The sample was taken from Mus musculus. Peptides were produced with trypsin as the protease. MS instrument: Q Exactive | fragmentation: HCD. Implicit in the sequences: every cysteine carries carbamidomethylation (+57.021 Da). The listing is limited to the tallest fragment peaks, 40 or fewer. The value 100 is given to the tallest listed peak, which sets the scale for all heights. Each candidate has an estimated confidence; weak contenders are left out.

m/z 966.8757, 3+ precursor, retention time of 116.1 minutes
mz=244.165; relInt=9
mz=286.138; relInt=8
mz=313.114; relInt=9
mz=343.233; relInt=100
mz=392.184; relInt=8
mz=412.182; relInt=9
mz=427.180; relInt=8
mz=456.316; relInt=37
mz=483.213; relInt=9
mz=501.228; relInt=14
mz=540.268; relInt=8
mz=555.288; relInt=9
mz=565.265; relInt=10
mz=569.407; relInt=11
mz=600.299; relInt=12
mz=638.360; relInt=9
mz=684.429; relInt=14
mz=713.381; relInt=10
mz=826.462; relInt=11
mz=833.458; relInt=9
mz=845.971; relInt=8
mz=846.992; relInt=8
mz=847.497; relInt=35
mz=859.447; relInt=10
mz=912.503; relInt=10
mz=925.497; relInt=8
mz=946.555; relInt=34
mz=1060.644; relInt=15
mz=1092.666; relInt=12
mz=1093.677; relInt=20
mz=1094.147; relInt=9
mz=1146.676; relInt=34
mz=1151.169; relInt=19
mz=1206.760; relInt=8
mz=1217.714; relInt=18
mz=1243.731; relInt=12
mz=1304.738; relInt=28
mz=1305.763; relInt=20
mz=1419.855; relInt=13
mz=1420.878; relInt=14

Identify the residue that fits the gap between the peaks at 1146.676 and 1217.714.
Delta = 71.038; match: alanine (A) (residue mass 71.037).

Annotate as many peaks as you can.
b3 286.138, y3 343.233, int(PEAE) 427.180, y4 456.316, b5-H2O 483.213, b5 501.228, int(PEAEL) 540.268, y5 569.407, b6 600.299, y6 684.429, b7 713.381, b8 826.462, y7 847.497, y8 946.555, y10 1146.676, y11 1217.714, y12 1304.738

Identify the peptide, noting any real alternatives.
AVDQSVLLTKPEAELSASLVYDLLPVK
Confidence: 0.99

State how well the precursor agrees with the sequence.
By calculation the m/z is 966.8740, which means an error of +1.8 ppm.

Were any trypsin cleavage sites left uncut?
Missed sites: 0.

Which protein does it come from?
Alpha-2-macroglobulin-P (A2m, Q6GQT1), residues 605 to 631.

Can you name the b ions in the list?
b3, b5, b6, b7 and b8.